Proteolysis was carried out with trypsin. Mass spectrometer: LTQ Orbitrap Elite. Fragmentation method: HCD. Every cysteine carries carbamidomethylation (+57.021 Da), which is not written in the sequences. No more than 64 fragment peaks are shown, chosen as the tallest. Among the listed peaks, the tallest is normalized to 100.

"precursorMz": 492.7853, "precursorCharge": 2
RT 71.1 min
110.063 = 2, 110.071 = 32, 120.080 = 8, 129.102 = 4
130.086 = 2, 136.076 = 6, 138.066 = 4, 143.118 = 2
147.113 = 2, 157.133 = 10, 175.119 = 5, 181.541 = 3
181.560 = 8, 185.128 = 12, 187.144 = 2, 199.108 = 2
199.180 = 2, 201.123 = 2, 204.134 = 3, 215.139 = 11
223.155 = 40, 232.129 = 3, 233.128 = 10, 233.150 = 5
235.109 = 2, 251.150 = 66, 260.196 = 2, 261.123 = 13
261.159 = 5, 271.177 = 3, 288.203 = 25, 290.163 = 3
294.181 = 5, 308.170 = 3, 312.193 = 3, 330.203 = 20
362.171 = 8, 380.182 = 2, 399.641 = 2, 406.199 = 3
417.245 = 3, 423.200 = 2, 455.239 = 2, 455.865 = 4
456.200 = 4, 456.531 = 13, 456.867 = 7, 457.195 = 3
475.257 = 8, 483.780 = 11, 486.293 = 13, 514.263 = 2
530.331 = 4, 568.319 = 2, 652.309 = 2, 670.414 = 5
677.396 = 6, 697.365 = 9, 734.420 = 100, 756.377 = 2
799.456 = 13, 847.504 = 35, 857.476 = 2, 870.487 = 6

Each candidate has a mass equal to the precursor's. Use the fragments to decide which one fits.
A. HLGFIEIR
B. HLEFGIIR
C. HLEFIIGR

Final answer: A, HLGFIEIR. How many b and y ions match? 12 for A, 6 for B and 4 for C.

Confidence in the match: 0.99
Fragment annotation:
110.071 → imm(H)
120.080 → imm(F)
175.119 → y1+
223.155 → a2+
251.150 → b2+
261.159 → int. FI
271.177 → y2-NH3+
288.203 → y2+
290.163 → b3-H2O+
308.170 → b3+
417.245 → y3+
455.239 → b4+
483.780 → precursor-H2O++
530.331 → y4+
568.319 → b5+
677.396 → y5+
697.365 → b6+
734.420 → y6+
847.504 → y7+